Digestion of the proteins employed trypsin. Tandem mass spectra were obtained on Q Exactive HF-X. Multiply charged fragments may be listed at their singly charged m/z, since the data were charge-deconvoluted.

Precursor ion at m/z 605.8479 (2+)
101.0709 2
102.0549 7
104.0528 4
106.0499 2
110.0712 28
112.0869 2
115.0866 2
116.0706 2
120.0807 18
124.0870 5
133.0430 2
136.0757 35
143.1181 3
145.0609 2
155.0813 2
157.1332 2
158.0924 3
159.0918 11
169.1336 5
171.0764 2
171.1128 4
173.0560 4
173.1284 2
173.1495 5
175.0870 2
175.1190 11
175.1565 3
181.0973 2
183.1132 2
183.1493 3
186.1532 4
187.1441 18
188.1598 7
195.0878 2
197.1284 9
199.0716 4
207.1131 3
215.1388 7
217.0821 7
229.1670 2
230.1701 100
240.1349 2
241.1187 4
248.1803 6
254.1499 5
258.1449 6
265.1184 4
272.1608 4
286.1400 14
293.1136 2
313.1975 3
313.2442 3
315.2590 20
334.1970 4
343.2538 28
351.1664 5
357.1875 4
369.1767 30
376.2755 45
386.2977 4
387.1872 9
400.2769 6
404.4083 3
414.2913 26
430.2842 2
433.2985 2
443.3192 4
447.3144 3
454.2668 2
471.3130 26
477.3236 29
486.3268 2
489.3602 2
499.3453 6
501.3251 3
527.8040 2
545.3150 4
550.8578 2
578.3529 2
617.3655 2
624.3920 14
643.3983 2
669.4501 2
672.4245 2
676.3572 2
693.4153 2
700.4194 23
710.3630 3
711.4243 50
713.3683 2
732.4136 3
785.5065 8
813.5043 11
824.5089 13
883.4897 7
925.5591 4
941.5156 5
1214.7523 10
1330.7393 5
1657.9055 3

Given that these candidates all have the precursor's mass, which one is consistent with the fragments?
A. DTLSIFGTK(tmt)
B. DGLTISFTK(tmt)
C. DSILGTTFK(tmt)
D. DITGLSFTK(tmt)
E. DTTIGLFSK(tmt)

Answer B: DGLTISFTK(tmt). The matched b and y ions number 3 for A, 9 for B, 2 for C, 6 for D and 2 for E.

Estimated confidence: 99%
Fragment ions: y1 = 376.28 | y2 = 477.32 | y3 = 624.39 | y4 = 711.42 | y5 = 824.51 | y6 = 925.56 | b2 = 173.06 | b3 = 286.14 | b4 = 387.19 | y4-H2O = 693.42 | b4-H2O = 369.18 | a2 = 145.06 | a3 = 258.14 | int. GLT-H2O = 254.15 | int. GLT = 272.16 | imm(F) = 120.08 | intact tag = 230.17